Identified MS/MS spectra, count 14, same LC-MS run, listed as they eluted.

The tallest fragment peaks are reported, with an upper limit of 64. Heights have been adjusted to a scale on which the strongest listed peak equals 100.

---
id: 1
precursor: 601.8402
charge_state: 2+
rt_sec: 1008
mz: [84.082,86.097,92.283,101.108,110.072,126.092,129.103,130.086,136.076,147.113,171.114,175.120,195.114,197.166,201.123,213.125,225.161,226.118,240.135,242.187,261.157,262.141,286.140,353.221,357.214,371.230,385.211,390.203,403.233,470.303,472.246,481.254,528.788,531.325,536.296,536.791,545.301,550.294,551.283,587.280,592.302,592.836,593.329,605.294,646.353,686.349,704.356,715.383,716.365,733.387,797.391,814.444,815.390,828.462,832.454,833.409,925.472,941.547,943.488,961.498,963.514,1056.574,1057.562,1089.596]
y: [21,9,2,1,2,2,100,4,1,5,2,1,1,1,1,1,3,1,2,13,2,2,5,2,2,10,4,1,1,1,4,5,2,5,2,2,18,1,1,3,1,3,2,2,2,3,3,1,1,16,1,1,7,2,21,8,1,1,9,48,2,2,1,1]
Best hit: LKEVSDRLDK
Confidence in the match: firm
Assignments:
mz,ion
84.08,K-NH3 immonium
86.10,L/I immonium
101.11,K immonium
129.10,y1-H2O
130.09,y1-NH3
147.11,y1
225.16,b2-NH3
242.19,b2
262.14,y2
353.22,b3-H2O
357.21,y3-H2O
371.23,b3
470.30,b4
472.25,y8-H2O++
481.25,y8++
528.79,b9++
531.33,y4
536.30,y9-H2O++
536.79,y9-NH3++
545.30,y9++
592.84,prec-H2O++
593.33,prec-NH3++
646.35,y5
715.38,y6-H2O
716.37,y6-NH3
733.39,y6
814.44,y7-H2O
828.46,b7
832.45,y7
941.55,b8
943.49,y8-H2O
961.50,y8
1056.57,b9
1089.60,y9

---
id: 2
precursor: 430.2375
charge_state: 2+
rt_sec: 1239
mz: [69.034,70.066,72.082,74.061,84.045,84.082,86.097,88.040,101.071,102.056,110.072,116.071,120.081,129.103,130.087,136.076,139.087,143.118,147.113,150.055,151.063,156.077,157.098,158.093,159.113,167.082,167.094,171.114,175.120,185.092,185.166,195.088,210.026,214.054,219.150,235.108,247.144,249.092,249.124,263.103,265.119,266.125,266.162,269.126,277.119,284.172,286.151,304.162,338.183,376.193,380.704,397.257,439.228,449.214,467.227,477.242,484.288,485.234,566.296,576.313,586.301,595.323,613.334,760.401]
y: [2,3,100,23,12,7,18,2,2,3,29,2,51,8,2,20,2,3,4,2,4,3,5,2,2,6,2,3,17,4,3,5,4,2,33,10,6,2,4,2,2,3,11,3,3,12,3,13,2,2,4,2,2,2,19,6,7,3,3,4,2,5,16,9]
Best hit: VFESLHK
Confidence in the match: firm
Assignments:
mz,ion
72.08,V immonium
84.05,E-H2O immonium
84.08,K-NH3 immonium
86.10,L/I immonium
102.06,E immonium
110.07,H immonium
120.08,F immonium
129.10,y1-H2O
130.09,y1-NH3
147.11,y1
219.15,a2
247.14,b2
249.12,int FE-CO
266.16,y2-H2O
277.12,int FE
284.17,y2
338.18,int SLH
380.70,y6++
397.26,y3
467.23,int ESLH
484.29,y4
595.32,y5-H2O
613.33,y5
760.40,y6

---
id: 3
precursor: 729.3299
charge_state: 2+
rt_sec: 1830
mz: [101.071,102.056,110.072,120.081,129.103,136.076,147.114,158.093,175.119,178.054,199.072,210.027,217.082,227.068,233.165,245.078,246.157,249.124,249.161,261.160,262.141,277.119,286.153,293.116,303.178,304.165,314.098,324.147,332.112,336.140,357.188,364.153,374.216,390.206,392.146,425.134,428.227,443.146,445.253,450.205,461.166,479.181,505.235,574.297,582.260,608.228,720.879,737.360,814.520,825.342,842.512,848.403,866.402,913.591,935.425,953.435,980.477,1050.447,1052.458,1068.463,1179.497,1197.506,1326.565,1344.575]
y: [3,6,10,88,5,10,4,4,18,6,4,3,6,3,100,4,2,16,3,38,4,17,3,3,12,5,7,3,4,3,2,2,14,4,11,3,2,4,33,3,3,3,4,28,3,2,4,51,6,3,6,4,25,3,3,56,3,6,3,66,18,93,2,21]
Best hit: IFEDSEYEAAGAR
Confidence in the match: firm
Assignments:
mz,ion
102.06,E immonium
120.08,F immonium
136.08,Y immonium
158.09,y1-NH3
175.12,y1
199.07,int SE-H2O
217.08,int SE
227.07,int ED-H2O
233.17,a2
245.08,int ED
246.16,y2
249.12,int FE-CO
261.16,b2
277.12,int FE
286.15,y3-NH3
293.12,int EY
303.18,y3
314.10,int EDS-H2O
332.11,int EDS
357.19,y4-NH3
364.15,int YEA
374.22,y4
390.21,b3
392.15,int FED
428.23,y5-NH3
445.25,y5
479.18,int FEDS
505.24,b4
574.30,y6
737.36,y7
866.40,y8
935.43,y9-H2O
953.44,y9
1050.45,y10-H2O
1068.46,y10
1179.50,y11-H2O
1197.51,y11
1326.57,y12-H2O
1344.58,y12

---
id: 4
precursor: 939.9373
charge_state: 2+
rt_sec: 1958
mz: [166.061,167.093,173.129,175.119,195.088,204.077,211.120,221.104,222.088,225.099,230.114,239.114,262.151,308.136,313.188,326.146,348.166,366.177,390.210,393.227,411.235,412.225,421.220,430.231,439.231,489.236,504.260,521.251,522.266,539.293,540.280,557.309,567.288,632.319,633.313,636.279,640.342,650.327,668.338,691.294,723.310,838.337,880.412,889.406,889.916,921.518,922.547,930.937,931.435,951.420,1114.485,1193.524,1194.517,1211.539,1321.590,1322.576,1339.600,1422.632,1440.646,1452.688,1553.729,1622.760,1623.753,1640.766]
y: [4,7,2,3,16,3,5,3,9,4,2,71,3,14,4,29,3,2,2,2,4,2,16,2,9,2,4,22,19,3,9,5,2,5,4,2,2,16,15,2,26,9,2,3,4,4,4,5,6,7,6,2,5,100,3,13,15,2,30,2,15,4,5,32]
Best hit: THSLTQPYLDSDMQSR
Confidence in the match: firm
Assignments:
mz,ion
175.12,y1
211.12,a2
221.10,b2-H2O
225.10,int HS
230.11,int TQ
239.11,b2
262.15,y2
308.14,b3-H2O
326.15,b3
390.21,y3
411.24,a4
421.22,b4-H2O
430.23,int SLTQ
439.23,b4
489.24,int PYLD
521.25,y4
522.27,b5-H2O
540.28,b5
636.28,y5
640.34,a6
650.33,b6-H2O
668.34,b6
691.29,int PYLDSD
723.31,y6
838.34,y7
880.41,y15-H2O++
889.41,y15++
930.94,prec-H2O++
931.44,prec-H2O++ iso1
951.42,y8
1114.49,y9
1193.52,y10-H2O
1194.52,y10-NH3
1211.54,y10
1321.59,y11-H2O
1322.58,y11-NH3
1339.60,y11
1422.63,y12-H2O
1440.65,y12
1553.73,y13
1622.76,y14-H2O
1623.75,y14-H2O iso1
1640.77,y14

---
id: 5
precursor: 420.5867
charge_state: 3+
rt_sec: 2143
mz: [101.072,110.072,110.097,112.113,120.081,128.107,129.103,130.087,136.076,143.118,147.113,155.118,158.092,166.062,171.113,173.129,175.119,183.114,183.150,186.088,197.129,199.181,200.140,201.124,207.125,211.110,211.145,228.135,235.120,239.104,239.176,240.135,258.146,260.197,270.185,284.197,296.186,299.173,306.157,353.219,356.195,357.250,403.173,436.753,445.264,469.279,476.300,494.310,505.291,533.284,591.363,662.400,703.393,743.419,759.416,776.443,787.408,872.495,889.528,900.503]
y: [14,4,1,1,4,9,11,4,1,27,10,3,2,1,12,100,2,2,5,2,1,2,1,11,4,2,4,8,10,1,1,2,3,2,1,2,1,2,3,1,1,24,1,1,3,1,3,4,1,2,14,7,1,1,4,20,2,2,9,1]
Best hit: TVGLLNAPHPIK
Confidence in the match: firm
Assignments:
mz,ion
110.07,H immonium
129.10,y1-H2O
130.09,y1-NH3
143.12,int GL-CO
147.11,y1
158.09,int NA-CO
171.11,int GL
173.13,a2
183.11,b2-H2O
183.15,int PI-CO
186.09,int NA
200.14,int LN-CO
201.12,b2
207.13,int PH-CO
211.15,int PI
228.14,int LN
235.12,int PH
240.14,b3-H2O
258.15,b3
260.20,y2
284.20,int GLL
296.19,y5++
299.17,int LNA
306.16,int APH
353.22,b4-H2O
357.25,y3
436.75,y8-NH3++
445.26,y8++
476.30,y4-H2O
494.31,y4
591.36,y5
662.40,y6
759.42,y7-NH3
776.44,y7
872.50,y8-NH3
889.53,y8

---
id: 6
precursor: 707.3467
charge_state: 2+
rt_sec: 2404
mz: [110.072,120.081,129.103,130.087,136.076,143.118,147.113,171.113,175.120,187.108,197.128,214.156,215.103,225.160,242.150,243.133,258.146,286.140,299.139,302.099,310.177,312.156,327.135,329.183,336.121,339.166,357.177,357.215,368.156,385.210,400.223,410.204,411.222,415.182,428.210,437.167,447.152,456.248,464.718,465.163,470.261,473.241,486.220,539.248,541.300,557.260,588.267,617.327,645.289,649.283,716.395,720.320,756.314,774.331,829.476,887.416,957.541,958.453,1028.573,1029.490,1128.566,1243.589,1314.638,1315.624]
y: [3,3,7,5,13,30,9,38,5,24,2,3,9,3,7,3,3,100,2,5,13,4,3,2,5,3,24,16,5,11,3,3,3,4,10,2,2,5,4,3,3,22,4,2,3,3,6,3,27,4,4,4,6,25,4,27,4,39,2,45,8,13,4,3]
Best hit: VADVAALEGDYYK
Confidence in the match: firm
Assignments:
mz,ion
129.10,y1-H2O
130.09,y1-NH3
136.08,Y immonium
143.12,a2
147.11,y1
171.11,b2
187.11,int DV-CO
215.10,int DV
242.15,int VAA
243.13,int LE
258.15,a3
286.14,b3
299.14,int YY-CO
302.10,int EGD
310.18,y2
327.14,int YY
336.12,int GDY
357.18,int ADVA
357.22,a4
385.21,b4
415.18,int LEGD
456.25,b5
465.16,int EGDY
473.24,y3
588.27,y4
645.29,y5
756.31,y6-H2O
774.33,y6
887.42,y7
958.45,y8
1029.49,y9
1128.57,y10
1243.59,y11
Probable second peptide in the scan: EQQAQIVAELER, 2+, precursor 707.37. Ions: y1 175.12, y5 617.33, y6 716.40, y7 829.48, y8 957.54, y9 1028.57

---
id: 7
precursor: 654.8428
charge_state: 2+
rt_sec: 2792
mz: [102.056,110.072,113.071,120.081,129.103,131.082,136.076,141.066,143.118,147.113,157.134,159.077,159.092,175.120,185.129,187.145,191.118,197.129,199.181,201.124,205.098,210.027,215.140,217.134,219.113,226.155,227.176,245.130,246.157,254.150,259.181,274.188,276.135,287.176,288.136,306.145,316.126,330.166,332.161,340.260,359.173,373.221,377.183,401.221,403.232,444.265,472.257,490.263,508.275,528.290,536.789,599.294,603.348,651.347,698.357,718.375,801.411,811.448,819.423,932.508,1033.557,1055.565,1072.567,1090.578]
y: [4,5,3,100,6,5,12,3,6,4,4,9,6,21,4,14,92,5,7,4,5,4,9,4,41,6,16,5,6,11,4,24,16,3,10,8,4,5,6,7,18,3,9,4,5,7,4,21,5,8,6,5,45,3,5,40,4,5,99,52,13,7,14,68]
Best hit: AFGTLTDLSEVR
Confidence in the match: firm
Assignments:
mz,ion
102.06,E immonium
120.08,F immonium
131.08,int GT-CO
141.07,int GT-H2O
159.08,int GT
175.12,y1
187.15,int TL-CO
191.12,a2
197.13,int TL-H2O
201.12,int LS
205.10,int FG
215.14,int TL
219.11,b2
274.19,y2
276.14,b3
288.14,int FGT-H2O
306.15,int FGT
330.17,int LTD
359.17,b4-H2O
377.18,b4
403.23,y3
472.26,b5-H2O
490.26,b5
508.28,y9-H2O++
536.79,y10-H2O++
603.35,y5
718.38,y6
801.41,b8-H2O
819.42,b8
932.51,y8
1033.56,y9
1072.57,y10-H2O
1090.58,y10

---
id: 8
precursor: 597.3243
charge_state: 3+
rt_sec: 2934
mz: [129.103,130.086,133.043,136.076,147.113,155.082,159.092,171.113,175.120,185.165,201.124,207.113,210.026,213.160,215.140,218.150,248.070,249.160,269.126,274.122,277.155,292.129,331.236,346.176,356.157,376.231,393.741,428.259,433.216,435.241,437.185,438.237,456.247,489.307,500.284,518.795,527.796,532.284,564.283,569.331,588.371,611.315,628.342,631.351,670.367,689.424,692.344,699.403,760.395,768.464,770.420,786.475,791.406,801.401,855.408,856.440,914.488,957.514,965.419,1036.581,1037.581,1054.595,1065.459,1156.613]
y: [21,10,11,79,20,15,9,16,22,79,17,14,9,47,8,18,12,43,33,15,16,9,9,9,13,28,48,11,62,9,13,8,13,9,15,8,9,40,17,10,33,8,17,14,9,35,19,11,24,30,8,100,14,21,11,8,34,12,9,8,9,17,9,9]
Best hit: LVYLC[+57.0215]SPGNPTGSLLAK
Confidence in the match: firm
Assignments:
mz,ion
129.10,y1-H2O
130.09,y1-NH3
133.04,C(cam) immonium
136.08,Y immonium
147.11,y1
155.08,int PG
185.17,a2
201.12,y2-NH3
213.16,b2
218.15,y2
248.07,int C[+57.0215]S
249.16,int YL-CO
269.13,int PGN
274.12,int LC[+57.0215]
277.16,int YL
331.24,y3
356.16,int SPGN
393.74,y8++
437.19,int YLC[+57.0215]
456.25,int PTGSL
489.31,b4
518.80,y11-H2O++
527.80,y11++
569.33,int PTGSLL
588.37,y6
689.42,y7
768.46,y8-H2O
786.48,y8
1036.58,y11-H2O
1037.58,y11-H2O iso1
1054.60,y11

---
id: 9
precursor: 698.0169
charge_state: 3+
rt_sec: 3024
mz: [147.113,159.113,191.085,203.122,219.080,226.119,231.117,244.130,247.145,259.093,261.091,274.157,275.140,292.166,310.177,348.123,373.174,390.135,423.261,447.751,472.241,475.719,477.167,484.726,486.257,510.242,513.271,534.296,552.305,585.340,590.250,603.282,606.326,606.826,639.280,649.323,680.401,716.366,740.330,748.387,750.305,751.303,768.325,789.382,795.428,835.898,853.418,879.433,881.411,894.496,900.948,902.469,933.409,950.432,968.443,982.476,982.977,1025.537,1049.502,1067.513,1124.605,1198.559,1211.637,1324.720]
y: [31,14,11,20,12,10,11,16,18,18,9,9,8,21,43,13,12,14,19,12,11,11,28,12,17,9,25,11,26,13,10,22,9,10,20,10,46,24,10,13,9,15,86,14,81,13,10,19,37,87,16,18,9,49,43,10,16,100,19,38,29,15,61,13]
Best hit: KYSMEEISVMVDKEIYK
Confidence in the match: firm
Assignments:
mz,ion
147.11,y1
191.09,int SM-CO
203.12,int VM-CO
219.08,int SM
231.12,int VM
244.13,int DK
259.09,int EE
261.09,int ME
274.16,b2-H2O
275.14,b2-NH3
292.17,b2
310.18,y2
348.12,int SME
373.17,int DKE
390.14,int MEE
423.26,y3
447.75,y7++
472.24,int VDKE
475.72,b8-H2O++
477.17,int SMEE
484.73,b8++
486.26,int DKEI
510.24,b4
513.27,y8++
534.30,y4-H2O
552.31,y4
606.33,y10++
606.83,y10++ iso1
639.28,b5
680.40,y5
740.33,a6
751.30,b6-NH3
768.33,b6
795.43,y6
853.42,a7
881.41,b7
894.50,y7
900.95,y15++
950.43,b8-H2O
968.44,b8
982.48,y16++
982.98,y16++ iso1
1025.54,y8
1049.50,b9-H2O
1067.51,b9
1124.61,y9
1198.56,b10
1211.64,y10
1324.72,y11

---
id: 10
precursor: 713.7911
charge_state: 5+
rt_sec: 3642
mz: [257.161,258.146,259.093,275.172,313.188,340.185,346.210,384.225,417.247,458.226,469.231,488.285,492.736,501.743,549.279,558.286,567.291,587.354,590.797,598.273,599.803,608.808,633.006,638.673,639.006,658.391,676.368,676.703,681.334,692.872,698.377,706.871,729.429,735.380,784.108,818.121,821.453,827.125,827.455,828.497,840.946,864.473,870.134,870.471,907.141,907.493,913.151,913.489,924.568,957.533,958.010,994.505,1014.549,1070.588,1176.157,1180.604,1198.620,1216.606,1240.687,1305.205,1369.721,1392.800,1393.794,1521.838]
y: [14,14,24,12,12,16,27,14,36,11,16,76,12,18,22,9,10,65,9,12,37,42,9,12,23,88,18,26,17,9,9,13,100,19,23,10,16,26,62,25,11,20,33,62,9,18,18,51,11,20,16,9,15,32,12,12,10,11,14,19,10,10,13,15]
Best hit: SHTQINPHSITPVGPLPHILPLEEEVAAVAAAQK
Confidence in the match: firm
Assignments:
mz,ion
257.16,y2-H2O
258.15,y2-NH3
259.09,int EE
275.17,y2
313.19,int AAVA
340.19,int PLE
346.21,y3
417.25,y4
458.23,b8++
469.23,int PLEE
488.29,y5
492.74,b9-H2O++
501.74,b9++
549.28,b5-H2O
558.29,b10++
567.29,b5
587.35,y6
598.27,int PLEEE
599.80,b11-H2O++
608.81,b11++
638.67,b18+++
639.01,b18+++ iso1
658.39,y7
676.37,b19+++
676.70,b19+++ iso1
681.33,b6
706.87,b13++
729.43,y8
735.38,b14++
784.11,b22+++
827.13,b23+++
827.46,b23+++ iso1
828.50,y9
870.13,b24+++
870.47,b24+++ iso1
913.15,b25+++
913.49,b25+++ iso1
957.53,y10
1070.59,b20++
1216.61,b11

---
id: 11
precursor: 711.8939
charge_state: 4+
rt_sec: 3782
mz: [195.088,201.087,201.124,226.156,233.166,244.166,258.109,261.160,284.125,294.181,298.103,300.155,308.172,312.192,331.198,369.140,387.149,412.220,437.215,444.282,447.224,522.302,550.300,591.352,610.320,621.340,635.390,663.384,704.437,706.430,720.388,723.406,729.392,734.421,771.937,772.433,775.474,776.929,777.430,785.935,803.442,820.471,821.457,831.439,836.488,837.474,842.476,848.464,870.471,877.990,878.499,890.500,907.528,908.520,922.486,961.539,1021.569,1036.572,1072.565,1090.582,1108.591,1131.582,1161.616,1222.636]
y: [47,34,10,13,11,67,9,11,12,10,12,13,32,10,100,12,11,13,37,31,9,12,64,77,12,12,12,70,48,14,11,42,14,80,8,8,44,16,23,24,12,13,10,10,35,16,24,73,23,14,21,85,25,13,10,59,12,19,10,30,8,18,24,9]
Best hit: GHIELLANPGEKPTILAEADALFISPK
Confidence in the match: firm
Assignments:
mz,ion
195.09,b2
201.09,int AE
201.12,int IS
226.16,y2-H2O
233.17,int LF-CO
244.17,y2
258.11,int ADA
261.16,int LF
284.13,int PGE
294.18,int PTI-H2O
300.16,int DAL
308.17,b3
312.19,int PTI
331.20,y3
387.15,int AEAD
412.22,int PGEK
437.22,b4
444.28,y4
447.22,int DALF
522.30,a5
550.30,b5
591.35,y5
610.32,int PGEKPT
621.34,b12-H2O++
635.39,a6
663.38,b6
704.44,y6
706.43,a7
720.39,b14-H2O++
729.39,b14++
734.42,b7
775.47,y7
776.93,b15-H2O++
777.43,b15-H2O++ iso1
785.94,b15++
820.47,a8
831.44,b8-NH3
842.48,b16++
848.46,b8
877.99,b17++
878.50,b17++ iso1
890.50,y8
961.54,y9
1072.57,y10-H2O
1090.58,y10
1131.58,b11
1161.62,y11

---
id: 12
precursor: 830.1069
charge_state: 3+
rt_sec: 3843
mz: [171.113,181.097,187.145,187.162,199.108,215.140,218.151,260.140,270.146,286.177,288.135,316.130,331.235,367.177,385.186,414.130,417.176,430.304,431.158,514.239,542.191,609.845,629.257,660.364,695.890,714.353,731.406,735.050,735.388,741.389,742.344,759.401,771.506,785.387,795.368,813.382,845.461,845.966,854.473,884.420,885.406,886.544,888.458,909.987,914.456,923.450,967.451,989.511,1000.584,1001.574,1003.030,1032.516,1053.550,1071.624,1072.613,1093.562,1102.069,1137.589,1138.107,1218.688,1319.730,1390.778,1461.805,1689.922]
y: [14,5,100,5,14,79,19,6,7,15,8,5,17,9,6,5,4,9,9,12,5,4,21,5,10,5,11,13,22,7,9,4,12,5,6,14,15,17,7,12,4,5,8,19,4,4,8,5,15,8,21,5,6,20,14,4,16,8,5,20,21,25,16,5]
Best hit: TLAPTWEDLAATFANDKNVVIAK
Confidence in the match: firm
Assignments:
mz,ion
171.11,int PT-CO
181.10,int PT-H2O
187.15,a2
199.11,int PT
215.14,b2
218.15,y2
260.14,int TW-CO
270.15,int APT
286.18,b3
288.14,int TW
316.13,int WE
331.24,y3
367.18,int PTW-H2O
385.19,int PTW
417.18,int TWE
430.30,y4
431.16,int WED
609.85,y11++
629.26,int PTWED
660.36,y12++
695.89,y13++
731.41,y14++
735.05,y20+++
735.39,y20+++ iso1
742.34,int PTWEDL
771.51,y7
845.46,y16++
845.97,y16++ iso1
886.54,y8
909.99,y17++
914.46,b17-H2O++
923.45,b17++
1000.58,y9
1003.03,y18++
1053.55,y19++
1071.62,y10
1093.56,y20-NH3++
1102.07,y20++
1137.59,y21++
1218.69,y11
1319.73,y12
1390.78,y13
1461.81,y14
1689.92,y16

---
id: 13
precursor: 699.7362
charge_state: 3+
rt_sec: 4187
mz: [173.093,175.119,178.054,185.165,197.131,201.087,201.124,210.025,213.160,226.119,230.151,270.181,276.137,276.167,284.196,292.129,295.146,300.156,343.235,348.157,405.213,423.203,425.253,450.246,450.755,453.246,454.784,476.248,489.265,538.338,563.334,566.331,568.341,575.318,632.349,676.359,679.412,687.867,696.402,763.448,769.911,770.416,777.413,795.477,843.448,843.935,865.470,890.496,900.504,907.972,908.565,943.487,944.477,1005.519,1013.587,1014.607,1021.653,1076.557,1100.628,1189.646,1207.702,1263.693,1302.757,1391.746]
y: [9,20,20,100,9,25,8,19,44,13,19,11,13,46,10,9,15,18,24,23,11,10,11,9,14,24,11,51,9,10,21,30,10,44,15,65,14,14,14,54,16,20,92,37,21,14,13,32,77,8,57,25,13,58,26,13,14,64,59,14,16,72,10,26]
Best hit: TKLPGAAGVLIADLTTVAETR
Confidence in the match: firm
Assignments:
mz,ion
173.09,int AE-CO
175.12,y1
185.17,int VL-CO
201.09,int AE
201.12,int TV
213.16,int VL
226.12,int PGA
230.15,b2
270.18,int GVL
276.17,y2
300.16,int IAD
343.24,b3
405.21,y3
453.25,int PGAAGV
454.78,b10++
476.25,y4
538.34,b12-NH3++
568.34,b6
575.32,y5
676.36,y6
696.40,b8
777.41,y7
795.48,b9
890.50,y8
908.57,b10
1005.52,y9
1021.65,b11
1076.56,y10
1189.65,y11
1207.70,b13

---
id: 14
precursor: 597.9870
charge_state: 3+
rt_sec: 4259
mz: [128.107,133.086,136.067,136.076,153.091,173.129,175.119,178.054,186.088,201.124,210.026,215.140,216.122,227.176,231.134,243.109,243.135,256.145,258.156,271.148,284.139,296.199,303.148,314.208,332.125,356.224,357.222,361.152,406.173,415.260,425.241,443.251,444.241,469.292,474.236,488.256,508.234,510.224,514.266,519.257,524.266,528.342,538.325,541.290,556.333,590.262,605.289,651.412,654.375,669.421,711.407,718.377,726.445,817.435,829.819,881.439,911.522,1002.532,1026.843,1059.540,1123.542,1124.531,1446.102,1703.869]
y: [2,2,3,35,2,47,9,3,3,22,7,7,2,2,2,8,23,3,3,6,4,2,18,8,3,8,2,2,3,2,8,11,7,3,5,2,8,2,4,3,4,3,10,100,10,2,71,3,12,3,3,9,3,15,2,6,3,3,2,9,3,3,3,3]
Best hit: SILELLGGQYLPWM[+15.9949]R
Confidence in the match: firm
Assignments:
mz,ion
136.08,Y immonium
173.13,a2
175.12,y1
186.09,int GQ
201.12,b2
215.14,int LE-CO
227.18,int IL
243.11,int GGQ
243.14,int LE
256.15,int PW-CO
258.16,y2-CH4SO
271.15,y4-CH4SO++
284.14,int PW
296.20,b3-H2O
303.15,y4++
314.21,b3
406.17,int GGQY
415.26,a4
425.24,b4-H2O
443.25,b4
508.23,y3
528.34,a5
538.33,b5-H2O
541.29,y4-CH4SO
556.33,b5
605.29,y4
651.41,b6-H2O
654.38,y5-CH4SO
669.42,b6
718.38,y5
726.45,b7
817.44,y6-CH4SO
881.44,y6
911.52,b9
1059.54,y9-CH4SO
1123.54,y9

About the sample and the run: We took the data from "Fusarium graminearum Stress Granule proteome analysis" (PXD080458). The origin of the sample is Fusarium graminearum. Sample conditions: extract: stress granule-enriched fraction. The digesting enzyme was trypsin. Acquired on Q Exactive.